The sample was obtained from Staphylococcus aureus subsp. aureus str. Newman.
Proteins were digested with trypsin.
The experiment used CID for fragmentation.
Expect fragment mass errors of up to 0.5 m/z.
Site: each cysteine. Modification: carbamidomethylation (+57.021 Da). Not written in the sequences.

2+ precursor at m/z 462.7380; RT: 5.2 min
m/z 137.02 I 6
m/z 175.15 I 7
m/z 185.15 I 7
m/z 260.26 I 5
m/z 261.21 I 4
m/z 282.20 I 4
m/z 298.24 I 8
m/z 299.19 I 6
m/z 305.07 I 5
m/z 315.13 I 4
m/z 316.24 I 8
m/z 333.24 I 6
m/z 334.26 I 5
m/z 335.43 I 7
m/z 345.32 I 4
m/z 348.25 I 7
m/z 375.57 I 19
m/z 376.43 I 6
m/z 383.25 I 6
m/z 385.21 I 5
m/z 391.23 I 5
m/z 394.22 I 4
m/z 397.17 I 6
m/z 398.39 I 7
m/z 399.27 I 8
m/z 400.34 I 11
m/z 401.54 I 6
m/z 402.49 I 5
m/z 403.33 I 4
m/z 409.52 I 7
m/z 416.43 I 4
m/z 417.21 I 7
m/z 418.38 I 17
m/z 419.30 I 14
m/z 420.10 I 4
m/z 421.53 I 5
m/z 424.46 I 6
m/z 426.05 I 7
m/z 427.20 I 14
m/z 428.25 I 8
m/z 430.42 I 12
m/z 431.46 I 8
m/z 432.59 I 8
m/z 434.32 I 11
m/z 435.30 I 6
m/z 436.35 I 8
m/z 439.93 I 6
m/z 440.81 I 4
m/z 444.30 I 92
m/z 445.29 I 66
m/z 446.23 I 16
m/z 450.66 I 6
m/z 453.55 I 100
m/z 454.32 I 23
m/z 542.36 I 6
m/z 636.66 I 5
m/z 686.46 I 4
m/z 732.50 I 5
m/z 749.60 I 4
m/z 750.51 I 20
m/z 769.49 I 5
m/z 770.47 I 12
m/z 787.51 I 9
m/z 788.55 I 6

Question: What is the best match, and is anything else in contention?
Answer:
1. SSGGSR(+10)PMK(+8) (confidence 0.98)

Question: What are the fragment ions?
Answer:
383.25 → y3
750.51 → y7
375.57 → y7(2+)
175.15 → b2
542.36 → b6
770.47 → b8
453.55 → precursor-H2O(2+)

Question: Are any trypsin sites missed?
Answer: No missed cleavages.

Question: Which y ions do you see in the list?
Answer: y3 and y7.

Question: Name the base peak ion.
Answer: m/z 453.55 is assigned as precursor-H2O(2+), that is, the whole peptide after loss of water.

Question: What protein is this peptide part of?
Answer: DEAD-box ATP-dependent RNA helicase CshA (cshA, Q99SH6), residues 489 to 497.